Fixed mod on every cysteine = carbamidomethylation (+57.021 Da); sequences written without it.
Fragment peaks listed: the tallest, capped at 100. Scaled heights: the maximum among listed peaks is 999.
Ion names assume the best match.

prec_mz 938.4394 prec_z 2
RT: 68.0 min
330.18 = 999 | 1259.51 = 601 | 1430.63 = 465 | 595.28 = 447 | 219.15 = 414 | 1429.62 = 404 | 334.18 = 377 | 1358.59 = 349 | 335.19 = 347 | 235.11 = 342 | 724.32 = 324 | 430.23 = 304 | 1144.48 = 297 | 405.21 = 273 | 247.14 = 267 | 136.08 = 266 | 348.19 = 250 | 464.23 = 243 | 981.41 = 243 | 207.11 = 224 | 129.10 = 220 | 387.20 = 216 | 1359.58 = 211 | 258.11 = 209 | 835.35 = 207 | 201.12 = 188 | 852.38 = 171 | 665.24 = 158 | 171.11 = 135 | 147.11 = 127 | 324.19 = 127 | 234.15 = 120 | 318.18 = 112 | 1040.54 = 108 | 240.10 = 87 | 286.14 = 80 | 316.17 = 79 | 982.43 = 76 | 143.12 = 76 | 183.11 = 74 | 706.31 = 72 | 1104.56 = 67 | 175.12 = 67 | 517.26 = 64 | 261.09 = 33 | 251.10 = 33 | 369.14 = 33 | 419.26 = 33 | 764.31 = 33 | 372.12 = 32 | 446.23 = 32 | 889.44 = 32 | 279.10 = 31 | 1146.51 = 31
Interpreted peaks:
  129.10 y1-H2O
  136.08 immonium Y
  143.12 VA-CO internal
  147.11 y1
  171.11 VA internal
  183.11 b2-H2O
  201.12 b2
  207.11 SF-CO internal
  219.15 FV-CO internal
  234.15 y2
  235.11 SF internal
  240.10 EQ-H2O internal
  247.14 FV internal
  251.10 DY-CO internal
  258.11 EQ internal
  261.09 EM internal
  279.10 DY internal
  286.14 AVD internal
  316.17 SFV-H2O internal
  318.18 FVA internal
  330.18 b3-H2O
  334.18 SFV internal
  335.19 y3
  348.19 b3
  405.21 SFVA internal
  446.23 y4-H2O
  464.23 y4
  595.28 y5
  706.31 y6-H2O
  724.32 y6
  835.35 y7-NH3
  852.38 y7
  981.41 y8
  1144.48 y9
  1259.51 y10
  1358.59 y11
  1429.62 y12
  1430.63 y12 isotope
Sequence: LSFVAVDYEQEMETSK, 99%
PTMs: none; Calculated monoisotopic mass: 1874.8608 Da; Precursor error: +1.8 ppm; Measured neutral mass: 1874.864 Da

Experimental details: Biological source: Arabidopsis thaliana. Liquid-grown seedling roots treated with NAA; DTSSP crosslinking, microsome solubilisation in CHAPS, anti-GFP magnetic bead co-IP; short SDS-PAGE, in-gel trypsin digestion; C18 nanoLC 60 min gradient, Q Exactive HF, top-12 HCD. The sample: strain: Col-0; material: roots; treatment: naphthyl acetic acid; dose: 5 µM; time: 3 days after treatment (17 days growth); medium: 0.3x Murashige and Skoog, 1% sucrose, liquid; extract: anti-GFP co-immunoprecipitation of crosslinked microsomes. Digested with trypsin.